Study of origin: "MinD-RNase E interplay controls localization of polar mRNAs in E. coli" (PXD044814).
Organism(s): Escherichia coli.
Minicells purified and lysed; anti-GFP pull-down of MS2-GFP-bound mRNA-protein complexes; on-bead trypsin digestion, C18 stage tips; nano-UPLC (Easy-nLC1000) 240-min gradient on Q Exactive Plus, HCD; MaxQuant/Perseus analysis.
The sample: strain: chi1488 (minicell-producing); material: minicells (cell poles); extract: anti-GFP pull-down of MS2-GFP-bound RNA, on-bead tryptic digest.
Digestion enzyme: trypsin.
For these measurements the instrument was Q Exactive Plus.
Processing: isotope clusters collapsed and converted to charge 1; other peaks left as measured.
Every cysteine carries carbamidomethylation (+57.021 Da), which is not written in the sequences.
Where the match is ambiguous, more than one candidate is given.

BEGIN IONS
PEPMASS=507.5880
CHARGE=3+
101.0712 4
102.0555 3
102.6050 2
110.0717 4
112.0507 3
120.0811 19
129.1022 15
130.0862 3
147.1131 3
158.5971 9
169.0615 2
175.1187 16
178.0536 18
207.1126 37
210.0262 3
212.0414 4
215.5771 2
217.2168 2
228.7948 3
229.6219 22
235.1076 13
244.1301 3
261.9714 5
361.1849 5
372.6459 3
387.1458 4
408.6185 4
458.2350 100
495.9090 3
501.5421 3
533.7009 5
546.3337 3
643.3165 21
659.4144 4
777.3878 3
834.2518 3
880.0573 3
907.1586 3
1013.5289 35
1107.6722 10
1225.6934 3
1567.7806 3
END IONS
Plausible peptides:
  SFDKWLTGQPGER | 0.99
Molecular formula: C68H101N19O21 | Calculated monoisotopic mass: 1519.7419 Da | Error: +0.2 ppm | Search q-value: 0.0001
What each peak is: 175.1187 [y1], 361.1849 [y3], 458.2350 [y4], 229.6219 [y4²⁺], 643.3165 [y6], 235.1076 [b2], 777.3878 [b6], 207.1126 [a2], 244.1301 [internal-DK], 101.0712 [immonium Q], 102.0555 [immonium E], 120.0811 [immonium F]